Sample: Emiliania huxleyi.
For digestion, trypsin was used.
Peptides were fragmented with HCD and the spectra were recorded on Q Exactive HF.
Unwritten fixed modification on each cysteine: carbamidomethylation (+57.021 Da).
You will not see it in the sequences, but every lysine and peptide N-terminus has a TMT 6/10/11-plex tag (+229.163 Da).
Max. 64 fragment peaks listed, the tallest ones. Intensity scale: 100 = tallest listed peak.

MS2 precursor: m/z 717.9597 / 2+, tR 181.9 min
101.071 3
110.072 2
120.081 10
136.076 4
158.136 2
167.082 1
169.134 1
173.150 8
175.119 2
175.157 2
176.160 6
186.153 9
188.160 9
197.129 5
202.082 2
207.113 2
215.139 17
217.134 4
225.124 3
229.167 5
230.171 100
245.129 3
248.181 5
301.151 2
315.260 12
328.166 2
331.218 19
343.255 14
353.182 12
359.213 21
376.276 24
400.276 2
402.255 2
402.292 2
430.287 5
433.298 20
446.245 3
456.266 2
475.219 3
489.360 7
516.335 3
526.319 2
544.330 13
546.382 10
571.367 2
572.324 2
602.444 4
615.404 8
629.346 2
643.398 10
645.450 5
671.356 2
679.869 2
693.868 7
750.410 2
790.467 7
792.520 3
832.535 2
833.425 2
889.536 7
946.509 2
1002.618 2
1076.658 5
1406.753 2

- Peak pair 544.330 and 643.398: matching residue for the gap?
  The gap equals 99.068 and corresponds to valine (V), which has a residue mass of 99.068.

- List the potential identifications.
  LSNVFVIGK
Confidence: 0.99

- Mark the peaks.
  376.28 = y1+ +K | 433.30 = y2+ +G | 546.38 = y3+ +I | 645.45 = y4+ +V | 792.52 = y5+ +F | 343.26 = b1+ +L | 430.29 = b2+ +S | 544.33 = b3+ +N | 643.40 = b4+ +V | 790.47 = b5+ +F | 889.54 = b6+ +V | 1002.62 = b7+ +I | 526.32 = b3-H2O+ | 315.26 = a1+ | 402.29 = a2+ | 516.34 = a3+ | 615.40 = a4+ | 301.15 = SNV internal | 120.08 = imm. F | 230.17 = intact tag
Probably mixed in: EPFTELLK (2+, m/z 717.94): 456.27 = b2+ | 489.36 = y2+ | 602.44 = y3+ | 832.54 = y5+ | 833.43 = b5+ | 946.51 = b6+ | 1076.66 = y7+